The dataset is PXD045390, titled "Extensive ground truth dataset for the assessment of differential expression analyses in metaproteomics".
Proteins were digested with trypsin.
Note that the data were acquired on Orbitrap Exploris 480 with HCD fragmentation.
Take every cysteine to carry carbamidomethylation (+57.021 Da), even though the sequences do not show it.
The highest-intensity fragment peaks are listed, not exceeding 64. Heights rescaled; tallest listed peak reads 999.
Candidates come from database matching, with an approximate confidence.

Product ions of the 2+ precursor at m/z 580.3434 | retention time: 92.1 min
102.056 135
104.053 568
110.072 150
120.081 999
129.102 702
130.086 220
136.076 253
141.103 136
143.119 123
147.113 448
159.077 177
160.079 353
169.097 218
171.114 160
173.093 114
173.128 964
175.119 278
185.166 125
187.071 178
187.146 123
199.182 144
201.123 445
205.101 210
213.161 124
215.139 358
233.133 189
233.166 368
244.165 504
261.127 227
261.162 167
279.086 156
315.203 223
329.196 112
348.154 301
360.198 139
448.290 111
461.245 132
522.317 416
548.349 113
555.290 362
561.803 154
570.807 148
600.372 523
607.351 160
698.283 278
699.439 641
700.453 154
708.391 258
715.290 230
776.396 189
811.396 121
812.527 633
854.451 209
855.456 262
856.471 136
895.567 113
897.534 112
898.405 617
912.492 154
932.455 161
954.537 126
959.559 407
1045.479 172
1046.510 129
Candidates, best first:
#1 SLM[+15.9949]LVTALAPK, very high
Elemental formula: C52H94N12O15S
Mass error: +3.5 ppm
Intensity explained: 38%
Stretches of unproven order: S1-L2, T6-L8
Marked peaks:
  147.113 y1+
  244.165 y2+
  315.203 y3+
  600.372 y6+
  699.439 y7+
  812.527 y8+
  959.559 y9+
  201.123 b2+
  461.245 b4+
  129.102 y1-H2O+
  130.086 y1-NH3+
  895.567 y9-CH4SO+
  173.128 a2+
  360.198 int(M[+15.9949]LV)
  104.053 Imm-M